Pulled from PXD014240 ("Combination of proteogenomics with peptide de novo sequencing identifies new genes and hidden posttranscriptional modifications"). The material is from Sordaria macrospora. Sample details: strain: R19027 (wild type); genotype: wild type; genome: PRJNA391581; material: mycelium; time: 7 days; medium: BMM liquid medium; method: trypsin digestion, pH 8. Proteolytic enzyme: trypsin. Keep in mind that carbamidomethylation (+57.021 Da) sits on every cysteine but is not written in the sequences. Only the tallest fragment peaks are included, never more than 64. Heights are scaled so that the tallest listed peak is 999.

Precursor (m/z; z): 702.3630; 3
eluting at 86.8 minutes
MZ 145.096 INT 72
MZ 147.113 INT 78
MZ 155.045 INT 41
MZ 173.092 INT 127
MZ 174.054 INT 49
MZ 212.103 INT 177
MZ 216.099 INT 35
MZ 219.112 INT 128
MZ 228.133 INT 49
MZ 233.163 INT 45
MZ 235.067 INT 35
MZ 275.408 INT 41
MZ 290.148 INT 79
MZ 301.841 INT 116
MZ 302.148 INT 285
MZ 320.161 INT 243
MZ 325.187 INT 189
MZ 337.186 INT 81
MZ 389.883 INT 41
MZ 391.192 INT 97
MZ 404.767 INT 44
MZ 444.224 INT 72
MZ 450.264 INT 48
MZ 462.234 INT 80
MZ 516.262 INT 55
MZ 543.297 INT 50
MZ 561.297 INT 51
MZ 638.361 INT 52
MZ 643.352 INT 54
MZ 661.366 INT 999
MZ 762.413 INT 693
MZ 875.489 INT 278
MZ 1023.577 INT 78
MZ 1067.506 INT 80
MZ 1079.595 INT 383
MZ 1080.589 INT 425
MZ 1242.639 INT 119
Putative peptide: ATFAAVSNTYGFLTPNLW[+3.9949]K - fairly high
PTMs: oxidation to kynurenine on W18
Chemical formula: C99H145N23O28
Share of listed intensity explained: 87%
Cleavages seen: 13 of 18
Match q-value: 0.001
Measured neutral mass: 2104.067 Da
Residues the ladder does not order: A1-T2, S7-T9, G11-F12, P15-N16
Peak annotations:
145.096  a2
147.113  y1
173.092  b2
212.103  PN internal
216.099  NT internal
219.112  FA internal
228.133  NL internal
290.148  FAA internal
302.148  b3-H2O
320.161  b3
325.187  PNL internal
337.186  y2
391.192  b4
444.224  b5-H2O
450.264  y3
462.234  b5
543.297  b6-H2O
561.297  b6
661.366  y5
762.413  y6
875.489  y7
1079.595  y9
1080.589  y9+i
1242.639  y10